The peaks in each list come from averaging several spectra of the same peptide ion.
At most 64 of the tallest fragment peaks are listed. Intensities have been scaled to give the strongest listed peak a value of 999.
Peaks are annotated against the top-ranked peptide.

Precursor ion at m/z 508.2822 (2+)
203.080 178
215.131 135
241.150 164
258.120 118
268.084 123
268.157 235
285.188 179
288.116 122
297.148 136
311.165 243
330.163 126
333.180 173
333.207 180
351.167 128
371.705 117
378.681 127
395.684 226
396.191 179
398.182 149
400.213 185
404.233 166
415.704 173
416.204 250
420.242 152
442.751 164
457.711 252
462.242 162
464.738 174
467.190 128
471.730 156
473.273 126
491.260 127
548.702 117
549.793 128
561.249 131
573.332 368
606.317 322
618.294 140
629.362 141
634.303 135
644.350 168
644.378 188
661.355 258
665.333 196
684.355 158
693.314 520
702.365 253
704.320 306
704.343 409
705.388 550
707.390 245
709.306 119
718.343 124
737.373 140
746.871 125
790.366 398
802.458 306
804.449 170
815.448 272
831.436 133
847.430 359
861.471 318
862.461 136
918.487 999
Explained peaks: {"y3": 333.207, "y4": 420.242, "y5": 606.317, "y6": 705.388, "y7": 804.449, "y8": 861.471, "y9": 918.487, "b4": 311.165, "b7-H2O": 665.333, "y8 13C": 862.461}
Best match: PGGVVWSVSK
How sure: secure, 99%
Elemental formula: C47H74N12O13 | Monoisotopic mass: 1014.5498 Da | Share of listed intensity explained: 24% | Stretches of unproven order: V8-K10

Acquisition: Origin (species): Zea mays. Fragmentation technique: CID.